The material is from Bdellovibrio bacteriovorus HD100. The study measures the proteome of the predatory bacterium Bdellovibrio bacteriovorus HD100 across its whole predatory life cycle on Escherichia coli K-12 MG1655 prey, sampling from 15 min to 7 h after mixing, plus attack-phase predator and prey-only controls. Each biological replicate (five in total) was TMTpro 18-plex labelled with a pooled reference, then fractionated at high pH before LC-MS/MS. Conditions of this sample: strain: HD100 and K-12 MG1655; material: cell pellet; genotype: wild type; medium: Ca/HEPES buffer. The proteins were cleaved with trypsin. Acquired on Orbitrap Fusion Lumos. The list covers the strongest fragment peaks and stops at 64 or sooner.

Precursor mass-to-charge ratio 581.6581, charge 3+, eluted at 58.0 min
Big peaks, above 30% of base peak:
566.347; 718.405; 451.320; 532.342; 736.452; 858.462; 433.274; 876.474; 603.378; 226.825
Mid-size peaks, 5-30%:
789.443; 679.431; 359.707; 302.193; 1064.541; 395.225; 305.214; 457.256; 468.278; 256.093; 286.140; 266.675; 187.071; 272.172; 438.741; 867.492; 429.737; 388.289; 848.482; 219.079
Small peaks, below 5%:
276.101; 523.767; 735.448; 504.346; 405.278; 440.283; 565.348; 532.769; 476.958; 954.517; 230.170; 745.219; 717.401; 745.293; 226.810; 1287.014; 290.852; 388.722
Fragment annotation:
mz,ion
187.071,int AD
219.079,int SM
276.101,int SMG
286.140,int VAD
305.214,cleaved tag
405.278,a1
433.274,b1
451.320,y1
504.346,a2
532.342,b2
566.347,y2
603.378,b3
679.431,y3
718.405,b4
736.452,y4
789.443,b5
848.482,a6
858.462,b6-H2O
867.492,y5
876.474,b6
954.517,y6
1064.541,b8
Candidates:
1. [TMTpro]-QVADASMGLDK[TMTpro], 0.99
Mods: a TMTpro tag on the N-terminus and a TMTpro tag on K11; Monoisotopic mass: 1741.9530 Da; Intensity explained: 77%; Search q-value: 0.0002; Neutral mass: 1741.952 Da